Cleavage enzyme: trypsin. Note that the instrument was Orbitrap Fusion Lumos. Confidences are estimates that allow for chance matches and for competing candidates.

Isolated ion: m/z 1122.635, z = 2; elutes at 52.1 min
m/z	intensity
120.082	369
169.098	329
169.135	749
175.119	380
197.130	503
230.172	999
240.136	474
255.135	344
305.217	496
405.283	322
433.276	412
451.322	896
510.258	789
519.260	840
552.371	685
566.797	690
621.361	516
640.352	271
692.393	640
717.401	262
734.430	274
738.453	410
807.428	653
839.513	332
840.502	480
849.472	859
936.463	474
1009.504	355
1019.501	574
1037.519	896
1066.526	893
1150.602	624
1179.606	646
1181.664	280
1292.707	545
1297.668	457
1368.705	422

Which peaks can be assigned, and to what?
451.322 [y_1 +K(tmtpro)], 552.371 [y_2 +T], 738.453 [y_3 +W], 839.513 [y_4 +T], 433.276 [b_1 +(tmtpro)-Q], 621.361 [b_3 +TS], 849.472 [b_5 +LD], 1009.504 [b_6 +C(cam)], 1066.526 [b_7 +G], 1179.606 [b_8 +I], 1292.707 [b_9 +L], 405.283 [a_1], 305.217 [cleaved tag]

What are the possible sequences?
(tmtpro)-QTSLDC(cam)GILITWTK(tmtpro), probability 0.99

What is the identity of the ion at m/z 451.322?
The ion observed at m/z 451.322 is y_1. It represents the last residue (K), charge 1+.